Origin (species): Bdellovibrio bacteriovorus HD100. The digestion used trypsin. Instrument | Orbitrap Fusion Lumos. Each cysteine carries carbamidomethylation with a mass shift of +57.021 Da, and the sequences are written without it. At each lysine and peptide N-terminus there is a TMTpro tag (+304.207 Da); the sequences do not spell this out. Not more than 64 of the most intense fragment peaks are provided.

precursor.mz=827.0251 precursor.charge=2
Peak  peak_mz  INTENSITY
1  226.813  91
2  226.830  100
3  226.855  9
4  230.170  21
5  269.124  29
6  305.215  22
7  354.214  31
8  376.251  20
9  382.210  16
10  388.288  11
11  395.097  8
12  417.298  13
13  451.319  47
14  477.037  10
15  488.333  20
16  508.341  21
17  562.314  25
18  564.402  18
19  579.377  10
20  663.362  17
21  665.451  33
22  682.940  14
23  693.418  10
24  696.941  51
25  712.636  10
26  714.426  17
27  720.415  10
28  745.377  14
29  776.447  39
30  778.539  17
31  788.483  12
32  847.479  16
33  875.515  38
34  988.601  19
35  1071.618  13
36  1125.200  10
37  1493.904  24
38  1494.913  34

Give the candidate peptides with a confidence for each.
1. AADTLVITLK, probability 0.99

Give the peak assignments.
{"305.22": "tag ion", "376.25": "b1+", "451.32": "y1+", "562.31": "b3+", "564.40": "y2+", "663.36": "b4+", "665.45": "y3+", "776.45": "b5+", "778.54": "y4+", "875.52": "b6+", "988.60": "b7+"}

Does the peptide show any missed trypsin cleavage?
None were missed.

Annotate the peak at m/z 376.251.
m/z 376.251 corresponds to b1+, i.e. the first residue (A), charge 1+.